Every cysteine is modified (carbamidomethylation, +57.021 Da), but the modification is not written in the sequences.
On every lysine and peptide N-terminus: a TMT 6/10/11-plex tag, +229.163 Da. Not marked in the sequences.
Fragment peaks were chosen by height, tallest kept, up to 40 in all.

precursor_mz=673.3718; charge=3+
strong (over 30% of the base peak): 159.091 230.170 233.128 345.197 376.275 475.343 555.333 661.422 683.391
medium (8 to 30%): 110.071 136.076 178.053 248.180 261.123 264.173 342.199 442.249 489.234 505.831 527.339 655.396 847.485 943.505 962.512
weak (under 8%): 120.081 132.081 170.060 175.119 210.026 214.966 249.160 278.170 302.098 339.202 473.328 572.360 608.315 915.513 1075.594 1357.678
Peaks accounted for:
mz,ion
376.275,y1
475.343,y2
661.422,y3
847.485,y5
962.512,y6
1075.594,y7
345.197,b1
442.249,b2
555.333,b3
683.391,b4
943.505,b6
1357.678,b10
527.339,a3
655.396,a4
915.513,a6
233.128,PY-CO internal
261.123,PY internal
302.098,DGE internal
339.202,PIQ internal
489.234,PYID internal
136.076,imm(Y)
159.091,imm(W)
230.170,tag ion
Match: DPIQPYIDGEWVK - confident
PTMs: only the fixed ones; Formula: C89[13C]8H146N18[15N]2O26; Monoisotopic mass: 2017.0926 Da; Error: +0.5 ppm; Explained intensity: 84%; Bond coverage: 10 of 12; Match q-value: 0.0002; Precursor neutral mass: 2017.094 Da

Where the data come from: The peptides result from digestion with trypsin.